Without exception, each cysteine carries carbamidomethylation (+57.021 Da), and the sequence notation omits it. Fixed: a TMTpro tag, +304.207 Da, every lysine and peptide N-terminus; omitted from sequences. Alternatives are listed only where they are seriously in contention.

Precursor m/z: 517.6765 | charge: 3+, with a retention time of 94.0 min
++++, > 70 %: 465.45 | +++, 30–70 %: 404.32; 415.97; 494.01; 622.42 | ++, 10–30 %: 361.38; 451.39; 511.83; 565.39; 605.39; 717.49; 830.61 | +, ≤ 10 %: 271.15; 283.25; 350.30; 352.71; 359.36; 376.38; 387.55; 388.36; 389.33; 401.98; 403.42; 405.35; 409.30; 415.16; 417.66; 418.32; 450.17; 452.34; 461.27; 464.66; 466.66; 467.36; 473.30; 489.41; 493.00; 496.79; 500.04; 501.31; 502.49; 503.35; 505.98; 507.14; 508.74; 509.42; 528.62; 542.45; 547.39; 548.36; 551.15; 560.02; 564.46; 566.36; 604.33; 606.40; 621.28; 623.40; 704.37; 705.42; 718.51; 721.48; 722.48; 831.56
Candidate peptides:
* VITVLVGNK, 0.99
PTMs: only the fixed ones
Formula: C59[13C]14H129N13[15N]4O18
Mass error: +1.6 ppm
Share of listed intensity explained: 87%
Backbone bonds with an ion: 6 of 8
Source protein: Ras-related protein Rab-30 (Rab30, A6I665)
Organism: Rattus norvegicus
Neutral mass: 1550.008 Da
Residues the ladder does not order: I2-V4
What each peak is: 350.30 -> b4-H2O²⁺, 359.36 -> b4²⁺, 361.38 -> y4²⁺, 376.38 -> a1, 404.32 -> b1, 405.35 -> b1 isotope, 415.97 -> b5²⁺, 451.39 -> y1, 452.34 -> y1 isotope, 465.45 -> b6²⁺, 489.41 -> a2, 494.01 -> b7²⁺, 511.83 -> precursor-H2O³⁺, 548.36 -> y2-NH3, 565.39 -> y2, 566.36 -> y2 isotope, 605.39 -> y3-NH3, 606.40 -> y3-NH3 isotope, 622.42 -> y3, 623.40 -> y3 isotope, 717.49 -> b4, 718.51 -> b4 isotope, 721.48 -> y4, 722.48 -> y4 isotope, 830.61 -> b5, 831.56 -> b5 isotope

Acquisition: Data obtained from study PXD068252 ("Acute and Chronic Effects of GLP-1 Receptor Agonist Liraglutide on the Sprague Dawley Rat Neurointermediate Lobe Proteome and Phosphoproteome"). Organism of origin: Rattus norvegicus. Recorded for this sample: material: neurointermediate lobe of pituitary; strain: Sprague Dawley; fraction: 12. The proteins underwent trypsin digestion. Measured on Orbitrap Fusion Lumos (CID). Low-resolution MS/MS; allow 0.5 m/z on fragment masses.